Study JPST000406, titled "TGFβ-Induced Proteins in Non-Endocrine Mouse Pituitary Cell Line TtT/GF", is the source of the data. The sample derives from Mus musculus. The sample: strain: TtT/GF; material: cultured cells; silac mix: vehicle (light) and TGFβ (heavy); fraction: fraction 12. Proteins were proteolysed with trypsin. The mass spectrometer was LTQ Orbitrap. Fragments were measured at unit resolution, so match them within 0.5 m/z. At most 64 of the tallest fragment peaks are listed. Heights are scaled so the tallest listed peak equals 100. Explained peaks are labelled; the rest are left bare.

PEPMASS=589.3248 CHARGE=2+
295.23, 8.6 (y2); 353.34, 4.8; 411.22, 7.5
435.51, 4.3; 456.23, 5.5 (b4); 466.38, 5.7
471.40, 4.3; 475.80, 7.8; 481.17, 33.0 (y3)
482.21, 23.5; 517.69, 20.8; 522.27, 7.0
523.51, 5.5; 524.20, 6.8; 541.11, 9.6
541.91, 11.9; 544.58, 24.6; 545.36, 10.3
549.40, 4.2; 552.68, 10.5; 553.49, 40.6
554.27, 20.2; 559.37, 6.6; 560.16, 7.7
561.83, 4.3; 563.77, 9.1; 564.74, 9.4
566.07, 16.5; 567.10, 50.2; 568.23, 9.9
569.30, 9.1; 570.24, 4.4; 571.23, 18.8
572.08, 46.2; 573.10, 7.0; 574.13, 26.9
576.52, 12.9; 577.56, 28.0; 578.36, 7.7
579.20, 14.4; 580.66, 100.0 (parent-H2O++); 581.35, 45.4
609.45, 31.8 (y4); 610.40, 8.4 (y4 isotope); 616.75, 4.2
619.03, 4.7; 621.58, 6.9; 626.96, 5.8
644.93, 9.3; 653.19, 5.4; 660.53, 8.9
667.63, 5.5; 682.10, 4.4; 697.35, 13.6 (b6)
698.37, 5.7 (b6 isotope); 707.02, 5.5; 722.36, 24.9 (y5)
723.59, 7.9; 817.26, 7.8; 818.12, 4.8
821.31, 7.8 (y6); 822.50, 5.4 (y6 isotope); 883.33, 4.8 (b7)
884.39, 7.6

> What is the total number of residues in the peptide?
Length: 9 residues.

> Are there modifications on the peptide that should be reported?
Yes. Reportable: a heavy SILAC label on R9.

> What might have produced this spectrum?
{"LDQVLQWNR(+6)": "98%"}